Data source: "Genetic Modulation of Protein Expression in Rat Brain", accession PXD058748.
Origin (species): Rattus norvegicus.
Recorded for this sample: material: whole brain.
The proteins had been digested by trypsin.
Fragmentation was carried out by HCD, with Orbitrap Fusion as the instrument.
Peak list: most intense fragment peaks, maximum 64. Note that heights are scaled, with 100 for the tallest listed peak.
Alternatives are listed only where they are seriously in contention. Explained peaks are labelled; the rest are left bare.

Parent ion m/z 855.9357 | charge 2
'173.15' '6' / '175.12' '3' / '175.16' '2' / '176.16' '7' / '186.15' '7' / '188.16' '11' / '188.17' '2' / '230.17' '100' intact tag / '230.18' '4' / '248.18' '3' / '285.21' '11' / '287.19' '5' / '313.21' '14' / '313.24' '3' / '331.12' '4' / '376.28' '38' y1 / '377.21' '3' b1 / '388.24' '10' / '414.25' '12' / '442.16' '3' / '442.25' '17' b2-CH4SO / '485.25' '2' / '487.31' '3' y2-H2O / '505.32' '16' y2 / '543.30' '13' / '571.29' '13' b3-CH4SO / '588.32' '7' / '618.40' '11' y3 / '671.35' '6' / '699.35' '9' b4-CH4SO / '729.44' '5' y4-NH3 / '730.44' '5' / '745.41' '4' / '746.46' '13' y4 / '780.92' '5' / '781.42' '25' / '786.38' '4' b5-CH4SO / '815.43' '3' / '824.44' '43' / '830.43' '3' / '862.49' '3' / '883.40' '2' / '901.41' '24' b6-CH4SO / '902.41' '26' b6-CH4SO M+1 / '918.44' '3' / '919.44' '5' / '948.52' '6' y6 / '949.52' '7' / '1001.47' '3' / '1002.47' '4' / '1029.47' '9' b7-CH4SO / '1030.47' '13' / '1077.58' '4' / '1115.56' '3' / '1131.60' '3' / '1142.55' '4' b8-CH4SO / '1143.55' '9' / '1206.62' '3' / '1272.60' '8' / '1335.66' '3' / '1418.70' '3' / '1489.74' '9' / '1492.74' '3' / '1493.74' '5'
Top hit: (tmt)-M(ox)EEQSDQLEK(tmt)
Estimated confidence: secure, 99%
Modifications: a TMT 6/10/11-plex tag on the N-terminus, oxidation on M1 and a TMT 6/10/11-plex tag on K10; Elemental formula: C65[13C]8H121N15[15N]2O27S; Bond coverage: 6 of 9; Observed mass: 1709.857 Da; Residues the ladder does not order: E2-Q4, S5-D6